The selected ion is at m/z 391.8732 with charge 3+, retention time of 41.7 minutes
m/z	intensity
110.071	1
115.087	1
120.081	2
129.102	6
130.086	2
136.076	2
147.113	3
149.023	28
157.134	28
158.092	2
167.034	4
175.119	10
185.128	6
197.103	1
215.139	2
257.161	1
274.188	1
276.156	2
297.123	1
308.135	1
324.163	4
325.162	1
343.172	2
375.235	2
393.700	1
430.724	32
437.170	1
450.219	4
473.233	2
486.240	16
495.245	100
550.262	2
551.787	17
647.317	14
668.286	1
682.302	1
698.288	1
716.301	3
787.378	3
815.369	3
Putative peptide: ALEGRPM[Oxidation]T[Formyl]VR (probable)
PTMs: oxidation on M7 and formylation on T8
Bond coverage: 7 of 9
Ion assignments:
y8(2+): 495.245
y7(2+): 430.724
a2: 157.134
y9(2+): 551.787
y8-18(2+): 486.240
y5: 647.317
y1: 175.119
b2: 185.128
y5(2+): 324.163
y1-17: 158.092
internal-EGR: 343.172
y4: 550.262
y6-17(2+): 393.700
y2: 274.188
internal-EGR-18: 325.162
y2-17: 257.161

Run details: Proteins were subjected to digestion with trypsin. Acquisition instrument: Orbitrap Fusion.